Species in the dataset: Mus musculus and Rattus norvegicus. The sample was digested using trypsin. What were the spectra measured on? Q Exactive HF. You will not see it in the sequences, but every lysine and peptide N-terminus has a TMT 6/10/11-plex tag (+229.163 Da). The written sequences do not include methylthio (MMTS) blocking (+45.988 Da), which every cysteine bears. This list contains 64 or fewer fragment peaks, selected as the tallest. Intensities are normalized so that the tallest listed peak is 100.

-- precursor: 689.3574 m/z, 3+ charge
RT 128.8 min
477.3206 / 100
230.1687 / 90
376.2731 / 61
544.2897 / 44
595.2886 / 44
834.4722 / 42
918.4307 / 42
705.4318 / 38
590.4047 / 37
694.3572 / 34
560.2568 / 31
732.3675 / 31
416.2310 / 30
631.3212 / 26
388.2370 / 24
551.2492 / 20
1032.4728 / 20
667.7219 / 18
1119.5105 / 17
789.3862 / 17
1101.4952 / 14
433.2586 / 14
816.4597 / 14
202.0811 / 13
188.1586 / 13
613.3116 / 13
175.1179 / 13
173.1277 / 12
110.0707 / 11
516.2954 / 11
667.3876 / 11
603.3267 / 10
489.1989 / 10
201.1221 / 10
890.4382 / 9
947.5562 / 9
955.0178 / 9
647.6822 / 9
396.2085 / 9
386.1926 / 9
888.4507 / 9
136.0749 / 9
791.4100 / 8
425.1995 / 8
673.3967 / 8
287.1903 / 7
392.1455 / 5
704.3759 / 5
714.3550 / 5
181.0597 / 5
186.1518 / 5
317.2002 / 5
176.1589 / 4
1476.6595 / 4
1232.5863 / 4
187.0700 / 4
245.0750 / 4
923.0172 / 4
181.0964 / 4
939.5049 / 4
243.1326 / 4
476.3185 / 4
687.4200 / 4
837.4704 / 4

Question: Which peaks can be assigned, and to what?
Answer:
mz,ion
376.2731,y1+
477.3206,y2+
590.4047,y3+
705.4318,y4+
834.4722,y5+
947.5562,y6+
890.4382,y14++
287.1903,b1+
416.2310,b2+
544.2897,b3+
631.3212,b4+
732.3675,b5+
789.3862,b6+
918.4307,b7+
1032.4728,b8+
1119.5105,b9+
1232.5863,b10+
1476.6595,b12+
687.4200,y4-H2O+
816.4597,y5-H2O+
613.3116,b4-H2O+
714.3550,b5-H2O+
1101.4952,b9-H2O+
388.2370,a2+
516.2954,a3+
603.3267,a4+
704.3759,a5+
173.1277,int. SL-CO
187.0700,int. GE
201.1221,int. SL
202.0811,int. NS
243.1326,int. LE
245.0750,int. ED
230.1687,intact tag

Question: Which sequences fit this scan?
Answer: GEQSTGENSLEDLTK 99%

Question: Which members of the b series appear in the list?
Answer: b1, b2, b3, b4, b5, b6, b7, b8, b9, b10 and b12.